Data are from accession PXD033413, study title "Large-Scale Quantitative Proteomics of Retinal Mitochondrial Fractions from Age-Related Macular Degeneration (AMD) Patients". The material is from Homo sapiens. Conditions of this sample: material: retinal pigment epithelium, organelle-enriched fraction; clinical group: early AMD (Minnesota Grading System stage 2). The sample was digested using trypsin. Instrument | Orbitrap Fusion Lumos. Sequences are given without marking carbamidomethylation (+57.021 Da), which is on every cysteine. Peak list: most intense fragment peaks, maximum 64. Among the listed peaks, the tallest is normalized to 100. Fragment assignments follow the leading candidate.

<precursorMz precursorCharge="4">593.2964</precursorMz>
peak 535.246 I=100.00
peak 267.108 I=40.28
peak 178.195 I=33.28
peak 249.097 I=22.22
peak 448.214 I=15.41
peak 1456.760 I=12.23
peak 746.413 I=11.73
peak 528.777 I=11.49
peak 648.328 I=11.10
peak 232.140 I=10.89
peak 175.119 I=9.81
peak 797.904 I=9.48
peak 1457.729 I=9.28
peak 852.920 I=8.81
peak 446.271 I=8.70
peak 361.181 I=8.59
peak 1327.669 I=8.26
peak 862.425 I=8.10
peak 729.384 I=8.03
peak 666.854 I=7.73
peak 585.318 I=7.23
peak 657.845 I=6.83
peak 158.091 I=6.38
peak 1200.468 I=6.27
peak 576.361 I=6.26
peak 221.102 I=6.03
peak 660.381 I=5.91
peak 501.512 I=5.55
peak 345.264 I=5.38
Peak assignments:
y1 +R	175.119
y2 +G	232.140
y3 +E	361.181
y4 +S	448.214
y5 +S	535.246
y6 +L	648.328
b2 +EH	267.108
b9^2	528.777
b10^2 +L	585.318
b11^2 +Y	666.854
y1-NH3	158.091
b2-H2O	249.097
b11-H2O^2	657.845
b14-H2O^2	852.920
Suggested sequence: EHPSLELLHLYFNELSSEGR - 99%
Monoisotopic mass: 2369.1652 Da; Matched intensity: 65%; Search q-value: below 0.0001; Protein's organism: Homo sapiens; Measured neutral mass: 2369.156 Da; Order taken from the database: E1-H2, P3-H9, F12-E14